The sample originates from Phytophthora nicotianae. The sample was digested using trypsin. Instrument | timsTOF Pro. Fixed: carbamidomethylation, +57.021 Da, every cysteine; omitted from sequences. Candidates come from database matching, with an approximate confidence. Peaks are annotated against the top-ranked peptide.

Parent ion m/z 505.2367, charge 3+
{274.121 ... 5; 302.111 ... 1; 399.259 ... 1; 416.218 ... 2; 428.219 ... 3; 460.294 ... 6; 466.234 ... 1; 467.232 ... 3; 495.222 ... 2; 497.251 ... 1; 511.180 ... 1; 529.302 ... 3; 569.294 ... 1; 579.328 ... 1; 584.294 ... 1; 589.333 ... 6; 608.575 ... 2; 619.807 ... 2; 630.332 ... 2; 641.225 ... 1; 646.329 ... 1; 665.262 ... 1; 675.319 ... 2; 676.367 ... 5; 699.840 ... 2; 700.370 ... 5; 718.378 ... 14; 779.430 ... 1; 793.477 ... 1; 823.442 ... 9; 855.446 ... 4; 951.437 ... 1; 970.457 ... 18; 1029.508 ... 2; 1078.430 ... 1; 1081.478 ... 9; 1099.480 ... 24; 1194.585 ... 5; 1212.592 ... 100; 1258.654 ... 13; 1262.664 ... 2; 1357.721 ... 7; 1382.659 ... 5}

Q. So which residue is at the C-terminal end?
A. Arginine, written R.

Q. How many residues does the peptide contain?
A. 12 residues in total.

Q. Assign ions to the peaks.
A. y4+ = 460.294, y5+ = 589.333, y6+ = 718.378, y7+ = 855.446, y7++ = 428.219, y8+ = 970.457, y9+ = 1099.480, y10+ = 1212.592, y11++ = 699.840, b2+ = 302.111, y6-H2O+ = 700.370, y9-H2O+ = 1081.478, y10-H2O+ = 1194.585, a2+ = 274.121, int LEDH = 495.222, int EDHE = 511.180

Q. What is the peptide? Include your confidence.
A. DWLEDHEEATLR
Match confidence: high
Competing matches: none in contention

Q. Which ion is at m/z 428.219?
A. At m/z 428.219: y7++, corresponding to the last 7 residues (HEEATLR), charge 2+.

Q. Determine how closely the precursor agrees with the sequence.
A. The calculated m/z equals 505.2354; accordingly, the error equals +2.5 ppm.

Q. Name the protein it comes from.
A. Chaperone DnaK (L914_12565, W2N1C1), residues 787 to 798; number of other genes with the same peptide: 4.

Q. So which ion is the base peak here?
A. The signal at m/z 1212.592 is annotated y10+: the last 10 residues (LEDHEEATLR), charge 1+.